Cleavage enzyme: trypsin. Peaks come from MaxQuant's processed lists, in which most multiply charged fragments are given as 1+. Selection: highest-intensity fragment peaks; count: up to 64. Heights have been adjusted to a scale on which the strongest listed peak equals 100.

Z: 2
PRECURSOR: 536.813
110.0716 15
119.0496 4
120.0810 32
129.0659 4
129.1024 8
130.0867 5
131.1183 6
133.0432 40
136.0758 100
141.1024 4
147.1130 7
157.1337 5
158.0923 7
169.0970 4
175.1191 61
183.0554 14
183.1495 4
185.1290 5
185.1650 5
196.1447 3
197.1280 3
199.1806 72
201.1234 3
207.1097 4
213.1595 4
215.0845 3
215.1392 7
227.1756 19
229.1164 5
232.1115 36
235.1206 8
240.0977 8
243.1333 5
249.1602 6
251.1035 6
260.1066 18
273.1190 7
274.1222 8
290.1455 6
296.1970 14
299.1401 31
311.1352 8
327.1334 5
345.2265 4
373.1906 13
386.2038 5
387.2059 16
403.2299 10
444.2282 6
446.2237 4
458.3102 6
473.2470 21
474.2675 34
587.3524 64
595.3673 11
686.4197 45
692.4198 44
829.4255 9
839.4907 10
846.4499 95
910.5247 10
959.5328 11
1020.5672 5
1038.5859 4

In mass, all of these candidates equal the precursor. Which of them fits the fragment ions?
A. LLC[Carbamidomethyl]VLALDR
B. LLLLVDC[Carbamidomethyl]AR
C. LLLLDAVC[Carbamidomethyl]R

A, i.e. LLC[Carbamidomethyl]VLALDR. Series b and y, matched ions: 10 for A, 4 for B and 4 for C.

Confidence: high
Could also be: ILC[Carbamidomethyl]VLAIDR - very low
Annotation (first sequence):
175.1191,y1
290.1455,y2
403.2299,y3
474.2675,y4
587.3524,y5
686.4197,y6
846.4499,y7
959.5328,y8
227.1756,b2
387.2059,b3
158.0923,y1-NH3
273.1190,y2-NH3
386.2038,y3-NH3
829.4255,y7-NH3
199.1806,a2
157.1337,internal LA-CO
185.1290,internal LA
185.1650,internal VL-CO
201.1234,internal LD-CO
213.1595,internal VL
229.1164,internal LD
232.1115,internal C[Carbamidomethyl]V-CO
260.1066,internal C[Carbamidomethyl]V
274.1222,internal LC[Carbamidomethyl]
373.1906,internal LC[Carbamidomethyl]V
444.2282,internal C[Carbamidomethyl]VLA
133.0432,imm(C(cam))